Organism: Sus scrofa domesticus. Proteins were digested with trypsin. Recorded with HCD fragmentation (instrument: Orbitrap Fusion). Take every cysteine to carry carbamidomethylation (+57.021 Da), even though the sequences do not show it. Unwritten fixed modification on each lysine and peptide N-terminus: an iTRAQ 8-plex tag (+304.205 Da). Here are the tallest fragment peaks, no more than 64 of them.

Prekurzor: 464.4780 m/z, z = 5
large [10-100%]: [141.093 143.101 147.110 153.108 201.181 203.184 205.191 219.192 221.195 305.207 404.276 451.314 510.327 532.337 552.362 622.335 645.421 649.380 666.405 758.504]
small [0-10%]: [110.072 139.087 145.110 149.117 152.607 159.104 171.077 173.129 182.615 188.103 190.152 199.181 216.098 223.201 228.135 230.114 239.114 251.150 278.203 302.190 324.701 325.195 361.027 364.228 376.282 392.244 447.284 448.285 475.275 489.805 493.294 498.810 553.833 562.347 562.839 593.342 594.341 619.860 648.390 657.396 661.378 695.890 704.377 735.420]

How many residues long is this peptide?
A total of 15 residues.

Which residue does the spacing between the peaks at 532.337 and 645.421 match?
The gap is 113.084, which matches leucine or isoleucine (L/I), residue mass 113.084.

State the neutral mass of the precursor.
A neutral mass of 2317.354 Da follows from (m/z − 1.00728) × 5.

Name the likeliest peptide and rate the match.
VQLLHTQNTSLINTK 0.99

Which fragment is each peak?
- immonium H, 110.07
- y3-H2O^2, 324.70
- y3-NH3^2, 325.20
- a1, 376.28
- b1, 404.28
- b5^2, 448.29
- y1, 451.31
- b6-H2O^2, 489.81
- b6^2, 498.81
- b2, 532.34
- y2, 552.36
- b7-H2O^2, 553.83
- b7^2, 562.84
- b8^2, 619.86
- b3, 645.42
- y3-H2O, 648.39
- y3-NH3, 649.38
- b9-H2O^2, 661.38
- y3, 666.41
- b4, 758.50

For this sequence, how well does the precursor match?
Compared with the calculated m/z (464.4789), the error amounts to -1.8 ppm.

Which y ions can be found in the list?
y1, y2 and y3.